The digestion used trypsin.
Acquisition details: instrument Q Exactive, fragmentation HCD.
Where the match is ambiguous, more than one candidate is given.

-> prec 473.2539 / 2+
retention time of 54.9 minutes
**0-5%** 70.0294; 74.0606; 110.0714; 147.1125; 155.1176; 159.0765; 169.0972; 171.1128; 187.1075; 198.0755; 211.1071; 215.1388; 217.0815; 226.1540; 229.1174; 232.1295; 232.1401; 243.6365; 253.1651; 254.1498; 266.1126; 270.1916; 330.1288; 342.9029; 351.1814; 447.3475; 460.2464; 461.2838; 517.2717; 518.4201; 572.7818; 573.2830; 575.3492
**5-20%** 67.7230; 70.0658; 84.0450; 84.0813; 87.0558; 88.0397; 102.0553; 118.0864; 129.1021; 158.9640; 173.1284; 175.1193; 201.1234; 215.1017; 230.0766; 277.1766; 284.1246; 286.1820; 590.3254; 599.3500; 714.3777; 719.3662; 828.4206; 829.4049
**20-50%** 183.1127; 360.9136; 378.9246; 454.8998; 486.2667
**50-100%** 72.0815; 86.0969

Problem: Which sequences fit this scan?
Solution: LRSEIDNV (confidence 0.95)

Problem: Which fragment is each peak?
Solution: imm V (72.0815) | imm E-H2O (84.0450) | imm L/I (86.0969) | imm N (87.0558) | imm D (88.0397) | imm E (102.0553) | y1 (118.0864) | ID-CO internal (201.1234) | y2-NH3 (215.1017) | SE internal (217.0815) | ID internal (229.1174) | DN internal (230.0766) | y2 (232.1295) | b4(2+) (243.6365) | b2-NH3 (253.1651) | b2 (270.1916) | y3-NH3 (330.1288) | b4 (486.2667) | b5 (599.3500) | b6 (714.3777) | b7 (828.4206)

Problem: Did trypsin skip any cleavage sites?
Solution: 1: after R2.

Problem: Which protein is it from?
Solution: Keratin, type II cytoskeletal 1 (KRT1, P04264, Homo sapiens), residues 408 to 415.

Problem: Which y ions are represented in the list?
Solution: y1 and y2.

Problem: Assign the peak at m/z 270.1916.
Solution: The peak at m/z 270.1916 belongs to b2, i.e. the first 2 residues (LR), charge 1+.